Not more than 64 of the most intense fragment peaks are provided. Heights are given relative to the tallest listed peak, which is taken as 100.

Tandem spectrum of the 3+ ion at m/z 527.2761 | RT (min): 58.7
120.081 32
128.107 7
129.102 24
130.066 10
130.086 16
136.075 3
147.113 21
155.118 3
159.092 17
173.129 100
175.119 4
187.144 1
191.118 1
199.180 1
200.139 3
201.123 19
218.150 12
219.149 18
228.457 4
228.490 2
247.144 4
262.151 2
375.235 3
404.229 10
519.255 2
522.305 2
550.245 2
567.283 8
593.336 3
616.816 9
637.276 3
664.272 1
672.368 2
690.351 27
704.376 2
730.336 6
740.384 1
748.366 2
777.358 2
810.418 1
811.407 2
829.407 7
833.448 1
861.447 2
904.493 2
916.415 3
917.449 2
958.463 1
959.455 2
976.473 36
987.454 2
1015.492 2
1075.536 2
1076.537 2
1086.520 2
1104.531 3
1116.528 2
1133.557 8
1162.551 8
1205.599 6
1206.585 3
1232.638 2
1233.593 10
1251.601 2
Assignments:
173.129,a2
120.081,F immonium
690.351,y11++
129.102,y1-H2O
147.113,y1
201.123,b2
219.149,int(VF-CO)
159.092,W immonium
130.086,y1-NH3
218.150,y2
404.229,y3
616.816,y10++
567.283,y9++
1133.557,y9
247.144,int(VF)
200.139,y2-H2O
1116.528,y9-NH3
519.255,y4
Hits: {"TVFVSERELDWAK": "99%"}
Calculated mass: 1578.8042 Da | Precursor error: +1.4 ppm | Matched intensity: 66% | Protein match: Sideroflexin-2 (SFXN2, Q96NB2) | Location: 35-47 | Species: Homo sapiens | Measured neutral mass: 1578.806 Da | Residues whose order the peaks leave open: T1-V2, S5-L9

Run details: The biological material was derived from Homo sapiens. Experimental condition: strain: HEK-293T; material: nuclear extract; extract: mNeonGreen-Trap immunoprecipitation. Enzymatic digestion was performed using trypsin. Instrument = Orbitrap Exploris 480; fragmentation = HCD.